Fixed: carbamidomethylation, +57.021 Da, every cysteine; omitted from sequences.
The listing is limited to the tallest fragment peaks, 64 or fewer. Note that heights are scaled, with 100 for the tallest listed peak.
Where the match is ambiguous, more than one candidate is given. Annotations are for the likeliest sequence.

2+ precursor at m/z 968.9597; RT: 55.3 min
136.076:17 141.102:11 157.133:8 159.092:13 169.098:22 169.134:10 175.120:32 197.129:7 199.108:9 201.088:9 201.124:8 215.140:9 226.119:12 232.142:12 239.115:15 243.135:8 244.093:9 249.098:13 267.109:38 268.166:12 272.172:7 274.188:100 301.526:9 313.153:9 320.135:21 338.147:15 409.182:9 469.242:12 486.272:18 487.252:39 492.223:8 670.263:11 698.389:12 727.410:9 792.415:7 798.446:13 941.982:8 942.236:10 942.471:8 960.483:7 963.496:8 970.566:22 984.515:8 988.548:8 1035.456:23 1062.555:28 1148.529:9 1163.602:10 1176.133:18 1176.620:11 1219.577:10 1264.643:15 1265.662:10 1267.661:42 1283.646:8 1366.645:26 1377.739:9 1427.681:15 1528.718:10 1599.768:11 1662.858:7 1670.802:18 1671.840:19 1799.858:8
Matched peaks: y1 = 175.12; y2 = 274.19; y4 = 486.27; y7 = 727.41; y8 = 798.45; y9 = 984.52; y11 = 1267.66; y12 = 1427.68; y13 = 1528.72; y14 = 1599.77; y15 = 1670.80; y16 = 1799.86; b2 = 267.11; b3 = 338.15; b4 = 409.18; b6 = 670.26; y4-NH3 = 469.24; b2-H2O = 249.10; b3-H2O = 320.14; b5-H2O = 492.22; a2 = 239.12; internal-VP-CO = 169.13; internal-VP = 197.13; internal-EA = 201.09; internal-AVP = 268.17; immonium W = 159.09
Assignment: HEAATCPWWAAAVPDVR, probability 0.99
Mods: only the fixed ones
Elemental formula: C87H125N25O24S
Bond coverage: 12 of 16
Observed mass: 1935.905 Da

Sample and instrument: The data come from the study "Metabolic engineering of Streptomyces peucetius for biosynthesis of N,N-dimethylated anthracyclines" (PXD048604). The sample was sourced from Streptomyces peucetius subsp. caesius. Protease for the digest: trypsin. Note that the data were acquired on Q Exactive HF with HCD fragmentation.